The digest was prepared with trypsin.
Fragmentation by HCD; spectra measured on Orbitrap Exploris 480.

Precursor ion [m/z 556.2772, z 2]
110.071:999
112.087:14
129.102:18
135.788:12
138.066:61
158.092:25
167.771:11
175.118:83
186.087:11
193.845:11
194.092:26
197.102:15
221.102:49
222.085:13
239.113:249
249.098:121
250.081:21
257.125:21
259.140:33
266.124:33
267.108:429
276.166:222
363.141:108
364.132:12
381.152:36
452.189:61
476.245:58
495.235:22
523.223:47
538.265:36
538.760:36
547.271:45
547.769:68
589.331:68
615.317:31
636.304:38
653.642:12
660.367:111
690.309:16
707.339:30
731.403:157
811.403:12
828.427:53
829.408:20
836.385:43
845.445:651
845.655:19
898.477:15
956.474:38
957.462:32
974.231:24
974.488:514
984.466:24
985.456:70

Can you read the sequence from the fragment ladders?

The 2+ precursor at m/z 556.2772 corresponds to a neutral mass of 1110.540 Da.

y series, read from the C-terminus, beginning at water plus a proton (19.018):
y1 175.118: +156.100 = R
y2 276.166: +101.048 = T
y4 476.245: +200.079 = a gap that fits A + E (order open)
y5 589.331: +113.086 = L/I
y6 660.367: +71.036 = A
y7 731.403: +71.036 = A
y8 845.445: +114.042 = N
y9 974.488: +129.043 = E
Delta (MH+ - last y): 137.06 = H

Stepping through the b ions from the N-terminus, beginning from a proton (1.007):
b2 267.108: +266.101 = a gap that fits E + H (order open)
b3 381.152: +114.044 = N
b4 452.189: +71.037 = A
b5 523.223: +71.034 = A
b6 636.304: +113.081 = L/I
b7 707.339: +71.035 = A
b8 836.385: +129.046 = E
What remains between the final b ion and the whole peptide (MH+, less water)? 257.15 = a gap that fits E + K, or R + T (order open)

The peptide comes out as HENAALAETR, calculated mass 1110.542 Da. Caveat: nothing in these steps tells L from I.

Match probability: 99%
Peak assignments:
| m/z | ion |
|---|---|
| 175.12 | y1 |
| 276.17 | y2 |
| 476.25 | y4 |
| 589.33 | y5 |
| 660.37 | y6 |
| 731.40 | y7 |
| 845.45 | y8 |
| 974.49 | y9 |
| 267.11 | b2 |
| 381.15 | b3 |
| 452.19 | b4 |
| 523.22 | b5 |
| 636.30 | b6 |
| 707.34 | b7 |
| 836.39 | b8 |
| 158.09 | y1-NH3 |
| 259.14 | y2-NH3 |
| 828.43 | y8-NH3 |
| 956.47 | y9-H2O |
| 957.46 | y9-NH3 |
| 249.10 | b2-H2O |
| 363.14 | b3-H2O |
| 690.31 | b7-NH3 |
| 239.11 | a2 |
| 547.27 | prec-H2O^2 |
| 547.77 | prec-NH3^2 |
| 186.09 | int NA |
| 257.13 | int NAA |
| 110.07 | imm(H) |
| 112.09 | imm(R-NH3) |